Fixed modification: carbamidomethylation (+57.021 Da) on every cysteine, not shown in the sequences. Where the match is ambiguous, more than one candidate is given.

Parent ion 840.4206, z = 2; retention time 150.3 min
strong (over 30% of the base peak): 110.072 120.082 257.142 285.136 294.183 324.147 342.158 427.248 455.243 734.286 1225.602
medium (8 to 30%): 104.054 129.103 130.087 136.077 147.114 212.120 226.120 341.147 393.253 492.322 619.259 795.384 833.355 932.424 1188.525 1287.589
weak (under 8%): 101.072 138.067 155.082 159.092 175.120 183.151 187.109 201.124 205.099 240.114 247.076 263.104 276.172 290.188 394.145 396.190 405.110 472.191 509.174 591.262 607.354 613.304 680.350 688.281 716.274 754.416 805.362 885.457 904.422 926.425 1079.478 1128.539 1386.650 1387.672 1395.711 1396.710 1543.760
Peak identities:
147.114 y1
294.183 y2
393.253 y3
492.322 y4
607.354 y5
754.416 y6
885.457 y7
1128.539 y10
1225.602 y11
613.304 y11²⁺
1395.711 y13
285.136 b2
342.158 b3
455.243 b4
680.350 b7
795.384 b8
926.425 b9
1188.525 b11
1287.589 b12
1386.650 b13
129.103 y1-H2O
130.087 y1-NH3
276.172 y2-H2O
324.147 b3-H2O
257.142 a2
427.248 a4
155.082 int PG
205.099 int FG
226.120 int PGA
247.076 int DM
263.104 int FD
341.147 int PGAD
394.145 int DMF
472.191 int PGADM
509.174 int DMFD
619.259 int PGADMF
104.054 imm. M
110.072 imm. H
120.082 imm. F
1396.710 y13+i
Plausible peptides:
  HFGIPGADMFDVVFK - confident, 99%
Formula: C80H114N18O20S; Monoisotopic mass: 1678.8177 Da; Precursor error: +5.3 ppm; Explained intensity: 82%; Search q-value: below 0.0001; Order not fixed by the main ion series: H1-F2, G6-A7

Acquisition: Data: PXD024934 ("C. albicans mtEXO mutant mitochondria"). Origin (species): Candida albicans. Isolated mitochondria; filter-aided sample preparation with trypsin digestion on 30 kDa spin filters; LC-MS/MS on an LTQ Orbitrap Elite. Experimental condition: material: isolated mitochondria; extract: FASP trypsin digest. Digested with trypsin. Instrument used: LTQ Orbitrap Elite. Fragmentation used: HCD.